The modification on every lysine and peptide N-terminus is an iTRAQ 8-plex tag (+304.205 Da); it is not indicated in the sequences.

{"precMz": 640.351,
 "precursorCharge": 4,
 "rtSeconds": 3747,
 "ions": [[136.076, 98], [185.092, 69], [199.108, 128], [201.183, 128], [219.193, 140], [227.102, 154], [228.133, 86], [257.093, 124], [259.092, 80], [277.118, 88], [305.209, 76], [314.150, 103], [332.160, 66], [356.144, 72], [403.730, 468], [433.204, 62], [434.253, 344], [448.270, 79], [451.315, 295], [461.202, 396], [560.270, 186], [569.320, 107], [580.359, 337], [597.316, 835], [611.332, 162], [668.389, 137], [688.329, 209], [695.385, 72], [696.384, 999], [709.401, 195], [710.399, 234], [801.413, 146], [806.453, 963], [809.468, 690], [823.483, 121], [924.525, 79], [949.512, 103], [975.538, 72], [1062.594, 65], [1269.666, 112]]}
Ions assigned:
ion	m/z
y1 +K	451.315
y2 +E	580.359
y3 +E	709.401
y4 +P	806.453
y4²⁺	403.730
y5 +E(me)	949.512
y6 +L	1062.594
b1 +E	434.253
b2 +Y	597.316
b3 +V	696.384
b4 +L	809.468
b8	1269.666
b6-H2O	975.538
a2	569.320
a3	668.389
int PS	185.092
int PE-CO	199.108
int PE	227.102
int VQ	228.133
int EE	259.092
int FE	277.118
int PSF-H2O	314.150
int PSF	332.160
int PEE	356.144
int PSFE	461.202
int PSFEV	560.270
int PSFEVQ	688.329
immonium Y	136.076
cleaved tag	305.209
What it could be:
  EYVLPSFEVQLE(me)PEEK (prob. 0.90)
Calculated monoisotopic mass: 2557.3777 Da
Matched intensity: 85%
Protein match: Complement C3 (C3, Q2UVX4)
Residues: 225-240
Neutral mass: 2557.375 Da
Order taken from the database: P5-E8, V9-Q10

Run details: The sample was sourced from Bos taurus. Conditions of this sample: material: serum; extract: abundant protein depletion (ProteoMiner), tryptic peptides. Digestion protease: trypsin. Setup: LTQ Orbitrap, HCD.